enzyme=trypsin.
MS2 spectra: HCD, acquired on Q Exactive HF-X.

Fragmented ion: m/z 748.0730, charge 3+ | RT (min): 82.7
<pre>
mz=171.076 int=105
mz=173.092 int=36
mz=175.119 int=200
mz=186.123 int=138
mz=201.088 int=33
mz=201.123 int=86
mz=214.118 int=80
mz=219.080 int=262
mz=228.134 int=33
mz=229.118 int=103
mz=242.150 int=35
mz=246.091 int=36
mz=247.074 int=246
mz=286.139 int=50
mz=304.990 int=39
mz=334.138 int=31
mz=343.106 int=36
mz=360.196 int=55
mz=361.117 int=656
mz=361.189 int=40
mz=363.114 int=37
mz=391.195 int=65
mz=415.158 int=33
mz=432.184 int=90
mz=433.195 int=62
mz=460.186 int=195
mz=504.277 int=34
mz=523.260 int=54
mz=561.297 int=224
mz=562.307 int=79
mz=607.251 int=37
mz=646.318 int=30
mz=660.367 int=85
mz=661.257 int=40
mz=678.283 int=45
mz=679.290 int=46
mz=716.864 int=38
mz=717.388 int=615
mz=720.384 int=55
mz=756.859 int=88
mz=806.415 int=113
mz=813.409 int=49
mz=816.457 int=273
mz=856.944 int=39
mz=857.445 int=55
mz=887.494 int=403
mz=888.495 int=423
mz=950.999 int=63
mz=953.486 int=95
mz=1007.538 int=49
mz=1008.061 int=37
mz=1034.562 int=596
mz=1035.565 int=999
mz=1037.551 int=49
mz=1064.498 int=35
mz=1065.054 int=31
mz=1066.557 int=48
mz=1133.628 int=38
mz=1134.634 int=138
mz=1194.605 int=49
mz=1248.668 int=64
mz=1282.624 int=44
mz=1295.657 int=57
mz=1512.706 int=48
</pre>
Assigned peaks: 1034.562: b20++ | 175.119: y1 | 806.415: y8 | 229.118: b2 | 953.486: y9 | 201.123: a2 | 950.999: y18++ | 1295.657: y12 | 360.196: y4 | 857.445: y16-NH3++ | 523.260: y5 | 286.139: internal-DLG | 1194.605: y11 | 1007.538: y19++ | 1066.557: y10 | 856.944: y16-H2O++ | 716.864: y13++ | 1065.054: y20++
Assignment: IDLGLQVAHTQLFSPVYGGAR
Match confidence: 0.99
Could also be: -
Molecular formula: C102H160N28O29
Monoisotopic mass: 2241.1906 Da
Share of listed intensity explained: 22%
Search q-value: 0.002